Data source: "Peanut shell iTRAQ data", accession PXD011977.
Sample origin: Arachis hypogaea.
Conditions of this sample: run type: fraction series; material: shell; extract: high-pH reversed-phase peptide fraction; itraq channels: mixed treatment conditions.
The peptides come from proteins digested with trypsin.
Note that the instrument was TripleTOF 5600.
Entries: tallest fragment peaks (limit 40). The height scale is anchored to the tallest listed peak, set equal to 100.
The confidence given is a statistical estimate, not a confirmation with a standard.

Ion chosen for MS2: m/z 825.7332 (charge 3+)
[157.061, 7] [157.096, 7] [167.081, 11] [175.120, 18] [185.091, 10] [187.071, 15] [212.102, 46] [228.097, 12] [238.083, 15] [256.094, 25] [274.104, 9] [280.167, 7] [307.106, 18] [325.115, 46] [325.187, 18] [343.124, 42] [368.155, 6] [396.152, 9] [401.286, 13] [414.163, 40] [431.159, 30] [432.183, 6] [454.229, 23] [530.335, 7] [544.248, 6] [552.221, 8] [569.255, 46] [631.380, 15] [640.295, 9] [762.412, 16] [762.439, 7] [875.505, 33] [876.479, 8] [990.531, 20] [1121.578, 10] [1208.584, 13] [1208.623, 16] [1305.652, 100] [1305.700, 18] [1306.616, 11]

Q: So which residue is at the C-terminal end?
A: Arginine, symbol R.

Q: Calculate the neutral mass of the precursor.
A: 2474.178 Da, the result of (m/z minus 1.00728) times 3.

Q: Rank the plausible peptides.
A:
  [Acetyl]-GSSSAAPNLEDVPSMDLMTELLR: almost certain, 99%

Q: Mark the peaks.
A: 175.120 = y(1), 401.286 = y(3), 530.335 = y(4), 631.380 = y(5), 762.412 = y(6), 875.505 = y(7), 990.531 = y(8), 1121.578 = y(9), 1208.584 = y(10), 1305.652 = y(11), 187.071 = b(2), 274.104 = b(3), 256.094 = b(3)-H2O, 343.124 = b(4)-H2O, 414.163 = b(5)-H2O, 157.096 = internal PS-CO, 167.081 = internal PS-H2O, 185.091 = internal PS, 212.102 = internal PN, 325.187 = internal PNL, 431.159 = internal PSMD, 454.229 = internal PNLE, 544.248 = internal PSMDL, 569.255 = internal PNLED

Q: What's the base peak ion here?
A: That's y(11) at m/z 1305.652, in other words the last 11 residues (PSMDLMTELLR), charge 1+.

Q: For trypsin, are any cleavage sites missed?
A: None present.